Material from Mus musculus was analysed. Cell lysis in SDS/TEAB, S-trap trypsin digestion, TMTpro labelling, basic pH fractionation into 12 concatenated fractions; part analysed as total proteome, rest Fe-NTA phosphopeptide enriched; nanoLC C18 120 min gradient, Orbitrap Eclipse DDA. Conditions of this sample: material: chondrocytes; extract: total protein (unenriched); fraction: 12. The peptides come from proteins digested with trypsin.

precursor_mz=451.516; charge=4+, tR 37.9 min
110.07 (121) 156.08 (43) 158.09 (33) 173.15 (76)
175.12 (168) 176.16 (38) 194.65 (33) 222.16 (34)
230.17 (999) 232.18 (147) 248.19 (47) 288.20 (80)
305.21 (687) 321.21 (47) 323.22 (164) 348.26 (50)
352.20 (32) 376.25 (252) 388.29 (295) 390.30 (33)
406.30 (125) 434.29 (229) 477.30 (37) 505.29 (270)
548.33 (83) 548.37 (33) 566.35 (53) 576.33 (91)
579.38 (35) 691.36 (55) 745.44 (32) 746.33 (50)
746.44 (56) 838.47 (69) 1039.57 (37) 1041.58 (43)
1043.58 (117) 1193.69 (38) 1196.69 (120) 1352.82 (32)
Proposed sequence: (+304.21)-AEADK(+304.21)NDK(+304.21) - 99%
Monoisotopic mass: 1802.0356 Da
Intensity explained: 36%
Backbone bonds with an ion: 5 of 7
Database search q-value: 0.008
Neutral mass: 1802.035 Da
Fragment assignments: 566.35 [y2 +DK(+304.21)] | 376.25 [b1 +(+304.21)-A] | 505.29 [b2 +E] | 576.33 [b3 +A] | 691.36 [b4 +D] | 434.29 [y1-NH3] | 348.26 [a1] | 477.30 [a2] | 548.33 [a3] | 305.21 [whole tag]